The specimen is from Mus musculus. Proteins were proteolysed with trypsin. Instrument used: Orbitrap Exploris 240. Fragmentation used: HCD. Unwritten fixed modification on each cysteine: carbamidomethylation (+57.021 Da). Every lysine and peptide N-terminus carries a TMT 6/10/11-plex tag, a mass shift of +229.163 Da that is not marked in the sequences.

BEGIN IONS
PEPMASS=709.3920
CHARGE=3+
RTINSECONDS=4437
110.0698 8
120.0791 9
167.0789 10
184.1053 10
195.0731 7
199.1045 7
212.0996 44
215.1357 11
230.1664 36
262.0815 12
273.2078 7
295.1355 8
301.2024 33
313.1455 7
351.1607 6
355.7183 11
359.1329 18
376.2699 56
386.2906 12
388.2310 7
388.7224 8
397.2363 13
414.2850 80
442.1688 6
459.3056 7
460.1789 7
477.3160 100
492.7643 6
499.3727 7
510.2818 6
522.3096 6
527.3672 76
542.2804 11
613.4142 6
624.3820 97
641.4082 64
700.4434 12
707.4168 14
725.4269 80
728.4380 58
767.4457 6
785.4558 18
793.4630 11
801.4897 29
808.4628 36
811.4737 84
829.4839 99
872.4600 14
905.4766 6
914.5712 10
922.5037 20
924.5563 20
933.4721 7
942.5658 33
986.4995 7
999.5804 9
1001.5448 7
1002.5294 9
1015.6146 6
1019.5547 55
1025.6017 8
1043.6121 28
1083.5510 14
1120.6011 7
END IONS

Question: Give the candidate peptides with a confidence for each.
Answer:
1. AIINSTITPNM[Oxidation]TFTK, probability 99%

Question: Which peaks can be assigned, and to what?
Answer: y2 477.3160, b6 829.4839, y3 624.3820, b6-H2O 811.4737, y4 725.4269, b2 414.2850, b3 527.3672, b4 641.4082, b5 728.4380, y1 376.2699, y7-CH4SO 1019.5547, int PN 212.0996, cleaved tag 230.1664, y5-CH4SO 808.4628, b1 301.2024, b7 942.5658, a6 801.4897, b8 1043.6121, b7-H2O 924.5563, y6-CH4SO 922.5037, int PNM[Oxidation] 359.1329, y5 872.4600, y7 1083.5510, y4-H2O 707.4168, a2 386.2906, a5 700.4434, int NM[Oxidation] 262.0815, int TI 215.1357, y7 2+ 542.2804, a7 914.5712, int PN-CO 184.1053, imm. F 120.0791, int TPN-H2O 295.1355, b8-H2O 1025.6017, a1 273.2078, y6 986.4995, a3 499.3727, int TP 199.1045, y8-CH4SO 1120.6011, y2-H2O 459.3056, int TPNM[Oxidation] 460.1789, int TPN 313.1455, a8 1015.6146, a4 613.4142, y7-CH4SO 2+ 510.2818

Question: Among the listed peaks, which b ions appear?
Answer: b1, b2, b3, b4, b5, b6, b7 and b8.

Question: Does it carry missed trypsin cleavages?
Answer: Missed cleavages: none.

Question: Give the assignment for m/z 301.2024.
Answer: At m/z 301.2024 the ion is b1, which denotes the first residue (A), charge 1+.

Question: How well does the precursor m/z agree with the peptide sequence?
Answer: The expected m/z is 709.4026, making the error -14.9 ppm.